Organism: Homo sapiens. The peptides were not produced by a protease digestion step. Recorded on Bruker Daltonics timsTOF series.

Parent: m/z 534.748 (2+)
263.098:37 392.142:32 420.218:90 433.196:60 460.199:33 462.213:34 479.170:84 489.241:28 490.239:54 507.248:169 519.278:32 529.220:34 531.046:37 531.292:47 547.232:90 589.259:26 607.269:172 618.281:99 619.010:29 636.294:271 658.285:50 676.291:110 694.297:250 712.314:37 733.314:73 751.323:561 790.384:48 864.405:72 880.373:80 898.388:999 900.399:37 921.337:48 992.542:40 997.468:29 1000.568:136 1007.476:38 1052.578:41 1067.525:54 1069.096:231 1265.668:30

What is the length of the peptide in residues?
Peptide length = 9 residues.

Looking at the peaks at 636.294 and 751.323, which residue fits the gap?
gap=115.029; residue=aspartate (D); residue mass=115.027

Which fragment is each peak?
420.218	y3 +KSW
507.248	y4 +S
636.294	y5 +E
751.323	y6 +D
898.388	y7 +F
997.468	y8 +V
433.196	b4
864.405	b8
489.241	y4-H2O
490.239	y4-NH3
618.281	y5-H2O
733.314	y6-H2O
880.373	y7-H2O
263.098	internal-FD
392.142	internal-FDE
460.199	internal-DESK
479.170	internal-FDES

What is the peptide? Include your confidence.
AVFDESKSW (0.99)